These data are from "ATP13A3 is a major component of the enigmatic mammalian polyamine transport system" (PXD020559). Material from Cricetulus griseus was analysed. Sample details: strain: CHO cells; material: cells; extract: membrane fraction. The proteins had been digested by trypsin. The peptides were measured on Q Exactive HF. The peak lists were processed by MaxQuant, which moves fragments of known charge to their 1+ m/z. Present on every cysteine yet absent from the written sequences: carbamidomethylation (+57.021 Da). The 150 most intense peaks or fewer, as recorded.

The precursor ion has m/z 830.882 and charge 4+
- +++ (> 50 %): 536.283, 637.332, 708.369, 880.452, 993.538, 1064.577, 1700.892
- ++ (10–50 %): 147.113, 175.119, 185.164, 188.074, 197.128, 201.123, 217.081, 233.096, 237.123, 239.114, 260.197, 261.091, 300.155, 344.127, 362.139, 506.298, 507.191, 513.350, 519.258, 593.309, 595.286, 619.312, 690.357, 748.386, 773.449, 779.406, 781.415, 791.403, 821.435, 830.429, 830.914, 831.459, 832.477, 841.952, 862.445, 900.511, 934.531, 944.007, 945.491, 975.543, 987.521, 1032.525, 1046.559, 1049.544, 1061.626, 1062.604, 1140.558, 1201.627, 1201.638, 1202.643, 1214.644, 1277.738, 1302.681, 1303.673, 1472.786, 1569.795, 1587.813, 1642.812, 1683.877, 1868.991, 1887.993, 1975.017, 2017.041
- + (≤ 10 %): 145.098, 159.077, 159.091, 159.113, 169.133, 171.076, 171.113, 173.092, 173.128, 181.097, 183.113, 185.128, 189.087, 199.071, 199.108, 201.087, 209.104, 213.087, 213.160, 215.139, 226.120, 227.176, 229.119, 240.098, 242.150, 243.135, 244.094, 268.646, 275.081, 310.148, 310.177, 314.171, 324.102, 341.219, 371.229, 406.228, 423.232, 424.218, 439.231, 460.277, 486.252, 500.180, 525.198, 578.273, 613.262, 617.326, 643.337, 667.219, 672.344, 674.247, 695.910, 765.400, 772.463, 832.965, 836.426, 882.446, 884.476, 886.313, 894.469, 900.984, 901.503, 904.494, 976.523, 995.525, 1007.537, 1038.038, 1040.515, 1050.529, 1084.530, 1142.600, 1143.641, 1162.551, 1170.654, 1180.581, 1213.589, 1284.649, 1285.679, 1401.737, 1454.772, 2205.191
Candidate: METYCNSGSTDTSSVIDAVTHALTAATPYTR (0.99)
Modifications: only the fixed ones; Calculated mass: 3319.4973 Da; Bond coverage: 21 of 30; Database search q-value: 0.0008; Order taken from the database: M1-E2, C5-S7, G8-D11, S14-V15, A18-V19, Y29-T30
Peak annotations: internal TA-CO (145.098); internal ST-H2O (171.076); internal AV (171.113); internal TA (173.092); internal VT-CO (173.128); y1+ (175.119); internal TP-H2O (181.097); internal VT-H2O (183.113); internal AL (185.128); internal VI-CO (185.164); internal ST (189.087); internal LT-H2O (197.128); internal TD-H2O (199.071); internal TP (199.108); internal VT (201.123); internal HA (209.104); internal VI (213.160); internal LT (215.139); internal TD (217.081); internal ID (229.119); a2+ (233.096); internal TH (239.114); b2+ (261.091); y4++ (268.646); internal CN (275.081); internal IDA (300.155); internal YC (324.102); b3-H2O+ (344.127); b3+ (362.139); internal THAL (423.232); y3+ (439.231); b4-H2O+ (507.191); y4-NH3+ (519.258); b4+ (525.198); y4+ (536.283); y5+ (637.332); y12-NH3++ (643.337); b5-H2O+ (667.219); y6-H2O+ (690.357); y6+ (708.369); y7+ (779.406); y16-H2O++ (841.952); y8-H2O+ (862.445); y8+ (880.452); b7+ (886.313); y18++ (944.007); y19++ (987.521); y9+ (993.538); y20++ (1038.038); y10-H2O+ (1046.559); y10+ (1064.577); y23-H2O++ (1180.581); y11+ (1201.627); y12+ (1302.681); y12+ 13C (1303.673); y14-H2O+ (1454.772); y14+ (1472.786); y15-H2O+ (1569.795); y15+ (1587.813); y16-NH3+ (1683.877); y16+ (1700.892); y18-H2O+ (1868.991)